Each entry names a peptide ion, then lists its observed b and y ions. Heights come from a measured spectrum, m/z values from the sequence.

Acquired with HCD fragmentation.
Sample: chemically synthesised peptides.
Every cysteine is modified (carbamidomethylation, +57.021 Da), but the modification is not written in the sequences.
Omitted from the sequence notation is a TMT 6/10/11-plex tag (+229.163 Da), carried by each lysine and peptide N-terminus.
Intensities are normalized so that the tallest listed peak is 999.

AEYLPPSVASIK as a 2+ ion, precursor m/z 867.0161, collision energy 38
301.207	170	b1
376.276	340	y1
430.250	719	b2
465.795	30	y7²⁺
489.360	130	y2
514.321	160	y8²⁺
576.392	210	y3
593.313	999	b3
647.429	180	y4
706.397	639	b4
746.497	60	y5
803.450	30	b5
833.529	80	y6
930.582	180	y7
987.535	20	b7
1027.635	579	y8
1086.603	10	b8
1140.719	40	y9
1157.640	10	b9
1244.672	10	b10
1303.782	10	y10

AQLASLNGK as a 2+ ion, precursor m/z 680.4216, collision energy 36
301.207	849	b1
376.276	559	y1
429.266	999	b2
433.297	559	y2
542.350	989	b3
547.340	629	y3
613.387	719	b4
660.424	290	y4
700.419	609	b5
747.456	879	y5
813.503	370	b6
818.493	919	y6
927.546	410	b7
931.577	519	y7
984.568	100	b8
1059.636	300	y8

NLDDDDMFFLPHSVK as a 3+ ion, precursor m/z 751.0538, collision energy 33
344.213	50	b1
350.221	400	y4²⁺
376.276	290	y1
398.748	689	y5²⁺
455.290	70	y6²⁺
457.297	50	b2
475.344	240	y2
528.824	20	y7²⁺
562.376	769	y3
572.324	130	b3
602.358	10	y8²⁺
667.878	20	y9²⁺
687.351	80	b4
699.435	260	y4
796.488	999	y5
802.378	90	b5
845.393	10	b12²⁺
888.909	10	b13²⁺
909.572	70	y6
917.405	470	b6
1048.445	500	b7
1056.640	30	y7
1195.514	390	b8
1342.582	200	b9
1455.666	100	b10

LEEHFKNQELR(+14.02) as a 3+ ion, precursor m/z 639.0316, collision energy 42
189.135	999	y1
302.219	859	y2
343.254	300	b1
369.703	220	b4²⁺
431.261	60	y3
443.237	70	b5²⁺
472.297	380	b2
515.814	50	y6²⁺
559.320	70	y4
589.348	110	y7²⁺
601.339	519	b3
621.866	100	b6²⁺
657.878	180	y8²⁺
673.363	140	y5
678.887	100	b7²⁺
722.399	80	y9²⁺
738.398	280	b4
742.917	100	b8²⁺
786.920	80	y10²⁺
807.438	120	b9²⁺
863.980	40	b10²⁺
885.467	100	b5
1030.621	50	y6

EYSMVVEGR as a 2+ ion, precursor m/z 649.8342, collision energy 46
175.119	529	y1
232.140	829	y2
359.213	509	b1
361.183	90	y3
460.251	80	y4
522.276	340	b2
559.320	70	y5
609.308	999	b3
690.360	60	y6
740.349	719	b4
777.392	80	y7
839.417	220	b5
938.485	20	b6
940.456	120	y8

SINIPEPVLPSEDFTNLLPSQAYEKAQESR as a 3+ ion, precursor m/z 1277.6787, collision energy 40
175.119	30	y1
262.151	90	y2
317.202	210	b1
391.194	20	y3
430.286	180	b2
474.277	30	y6²⁺
519.252	30	y4
544.329	999	b3
590.289	50	y5
620.330	10	y8²⁺
655.849	10	y9²⁺
657.413	789	b4
754.466	30	b5
811.920	130	y12²⁺
868.462	30	y13²⁺
883.509	410	b6
947.547	80	y6
980.561	30	b7
1076.590	40	y7
1079.630	210	b8
1192.714	220	b9
1239.653	30	y8
1310.690	40	y9
1438.749	10	y10
1525.781	20	y11
1622.834	250	y12
1735.918	30	y13

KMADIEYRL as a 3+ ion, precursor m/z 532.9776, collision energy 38
132.102	40	y1
288.203	20	y2
294.218	130	b1²⁺
359.738	80	b2²⁺
395.257	90	b3²⁺
451.266	390	y3
452.770	999	b4²⁺
509.312	240	b5²⁺
573.833	959	b6²⁺
580.309	140	y4
587.428	40	b1
655.365	120	b7²⁺
693.393	210	y5
808.420	40	y6
879.457	30	y7
904.533	10	b4
1010.498	30	y8
1146.659	10	b6

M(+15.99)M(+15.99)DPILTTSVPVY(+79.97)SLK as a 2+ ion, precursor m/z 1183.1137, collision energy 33
376.276	490	y1
377.206	80	b1
489.360	130	y2
524.241	30	b2
576.392	190	y3
639.268	490	b3
819.422	120	y4
849.405	70	b5
962.489	90	b6
1015.543	999	y6
1063.536	50	b7
1114.611	110	y7
1164.584	30	b8
1201.643	120	y8
1251.616	40	b9
1302.691	100	y9
1350.685	90	b10
1403.739	120	y10
1516.823	70	y11
1726.959	250	y13

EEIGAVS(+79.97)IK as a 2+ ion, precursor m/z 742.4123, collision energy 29
359.213	529	b1
376.276	999	y1
488.255	919	b2
489.360	859	y2
601.339	659	b3
656.358	130	y3
658.361	290	b4
729.398	440	b5
826.464	40	y5
828.466	400	b6
883.485	120	y6
996.569	60	y7

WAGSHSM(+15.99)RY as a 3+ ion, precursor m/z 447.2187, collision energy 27
182.081	140	y1
338.182	20	y2
355.158	230	y5²⁺
384.703	240	b5²⁺
398.674	40	y6²⁺
416.250	70	b1
427.185	30	y7²⁺
428.219	130	b6²⁺
485.218	90	y3
487.287	140	b2
544.308	430	b3
572.250	659	y4
631.340	999	b4
709.309	80	y5
853.362	40	y7
924.399	40	y8

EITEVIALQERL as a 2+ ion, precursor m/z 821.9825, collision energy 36
132.102	75	y1
288.203	302	y2
359.213	999	b1
417.246	94	y3
472.297	471	b2
535.814	94	y9²⁺
573.345	189	b3
702.387	641	b4
729.425	283	y6
756.435	283	b11²⁺
801.456	811	b5
842.509	170	y7
914.540	434	b6
941.578	226	y8
985.577	584	b7
1070.620	226	y9
1098.661	151	b8
1171.668	396	y10
1284.752	283	y11

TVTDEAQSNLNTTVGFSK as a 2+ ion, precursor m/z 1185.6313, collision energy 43
331.218	759	b1
376.276	340	y1
430.286	380	b2
463.308	380	y2
531.334	170	b3
610.376	130	y3
646.361	999	b4
667.398	460	y4
766.466	160	y5
775.404	500	b5
846.441	290	b6
867.514	90	y6
968.561	50	y7
974.499	180	b7
1061.531	60	b8
1082.604	30	y8
1175.574	90	b9
1195.688	20	y9
1288.658	20	b10
1402.701	20	b11

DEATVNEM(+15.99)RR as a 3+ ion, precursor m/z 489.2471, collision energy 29
166.114	70	y2²⁺
175.119	430	y1
239.631	689	y3²⁺
331.220	40	y2
345.197	150	b1
361.174	70	y5²⁺
410.708	80	y6²⁺
461.232	90	y7²⁺
474.240	440	b2
478.255	190	y3
496.751	250	y8²⁺
545.277	480	b3
561.272	180	y9²⁺
646.325	999	b4
745.393	250	b5
859.436	90	b6
988.478	190	b7